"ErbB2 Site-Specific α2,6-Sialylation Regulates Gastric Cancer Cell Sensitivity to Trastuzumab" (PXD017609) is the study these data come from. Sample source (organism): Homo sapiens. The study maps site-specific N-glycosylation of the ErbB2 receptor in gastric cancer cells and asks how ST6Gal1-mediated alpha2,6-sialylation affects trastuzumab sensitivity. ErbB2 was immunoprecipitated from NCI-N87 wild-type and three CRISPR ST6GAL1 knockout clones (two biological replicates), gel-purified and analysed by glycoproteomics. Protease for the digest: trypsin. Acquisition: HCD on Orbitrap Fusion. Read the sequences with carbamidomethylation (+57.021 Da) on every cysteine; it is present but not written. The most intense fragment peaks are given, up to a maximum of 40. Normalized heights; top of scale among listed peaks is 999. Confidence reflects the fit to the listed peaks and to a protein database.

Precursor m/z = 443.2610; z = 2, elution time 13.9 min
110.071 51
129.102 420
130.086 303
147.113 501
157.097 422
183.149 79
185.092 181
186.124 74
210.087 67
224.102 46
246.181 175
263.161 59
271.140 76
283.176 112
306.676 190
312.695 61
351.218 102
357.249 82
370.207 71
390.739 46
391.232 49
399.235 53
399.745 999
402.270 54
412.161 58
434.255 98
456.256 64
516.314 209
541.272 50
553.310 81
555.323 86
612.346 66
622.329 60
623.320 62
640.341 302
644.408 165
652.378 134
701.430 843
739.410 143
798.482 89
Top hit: SPGKNGVVK [confident, 99%]
Modifications: none
Molecular formula: C38H68N12O12
Mass error: -0.6 ppm
Bonds covered: 8 of 8
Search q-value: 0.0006
Protein match: Receptor tyrosine-protein kinase erbB-2 (ERBB2, P04626)
Protein positions: 1174-1182
Protein's organism: Homo sapiens
Precursor neutral mass: 884.507 Da
Order not fixed by the main ion series: none
Ion assignments:
* 399.745 = y8++
* 701.430 = y7
* 147.113 = y1
* 157.097 = a2
* 129.102 = y1-H2O
* 130.086 = y1-NH3
* 640.341 = b7
* 516.314 = y5
* 185.092 = b2
* 246.181 = y2
* 644.408 = y6
* 739.410 = b8
* 283.176 = internal PGK
* 351.218 = y7++
* 434.255 = parent-H2O++
* 798.482 = y8
* 553.310 = internal PGKNGV
* 271.140 = b6++
* 186.124 = internal GK
* 370.207 = b4
* 612.346 = a7
* 623.320 = b7-NH3
* 622.329 = b7-H2O
* 402.270 = y4
* 399.235 = internal KNGV
* 541.272 = b6
* 391.232 = y8-NH3++
* 224.102 = b3-H2O